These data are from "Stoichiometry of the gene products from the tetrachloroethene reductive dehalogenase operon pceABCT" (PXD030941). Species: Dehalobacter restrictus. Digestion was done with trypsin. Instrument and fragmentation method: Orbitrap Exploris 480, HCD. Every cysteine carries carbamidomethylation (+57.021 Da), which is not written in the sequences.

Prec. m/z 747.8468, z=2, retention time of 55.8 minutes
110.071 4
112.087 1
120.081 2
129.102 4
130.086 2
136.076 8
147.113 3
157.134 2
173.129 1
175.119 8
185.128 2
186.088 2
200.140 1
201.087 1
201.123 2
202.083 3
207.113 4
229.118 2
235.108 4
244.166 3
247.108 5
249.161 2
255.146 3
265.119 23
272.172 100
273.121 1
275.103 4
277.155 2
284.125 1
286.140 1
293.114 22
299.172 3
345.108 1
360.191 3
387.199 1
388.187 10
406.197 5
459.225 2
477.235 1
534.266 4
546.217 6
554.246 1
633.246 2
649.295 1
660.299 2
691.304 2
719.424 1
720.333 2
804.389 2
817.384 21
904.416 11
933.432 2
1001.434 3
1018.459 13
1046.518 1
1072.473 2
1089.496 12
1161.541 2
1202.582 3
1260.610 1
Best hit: EYLANSPADFDPR - 99%
Chemical formula: C66H95N17O23 | Backbone bonds with an ion: 11 of 12 | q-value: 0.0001 | Protein: Class II fructose-1,6-bisphosphate aldolase (fba, A0A857DMQ4) | Measured neutral mass: 1493.679 Da
Ion assignments: R-NH3 immonium at 112.09, F immonium at 120.08, Y immonium at 136.08, internal LA-CO at 157.13, y1 at 175.12, internal LA at 185.13, internal AN at 186.09, internal NS at 202.08, internal YL-CO at 249.16, y2-NH3 at 255.15, a2 at 265.12, y2 at 272.17, internal ANS at 273.12, b2-H2O at 275.10, internal YL at 277.16, internal PAD at 284.13, b2 at 293.11, internal LAN at 299.17, y3 at 387.20, b3-H2O at 388.19, b3 at 406.20, b4-H2O at 459.23, b4 at 477.24, y4 at 534.27, internal PADFD at 546.22, y5 at 649.30, b6-H2O at 660.30, y6 at 720.33, y7 at 817.38, y8 at 904.42, y9-NH3 at 1001.43, y9 at 1018.46, y10-NH3 at 1072.47, y10 at 1089.50, y11 at 1202.58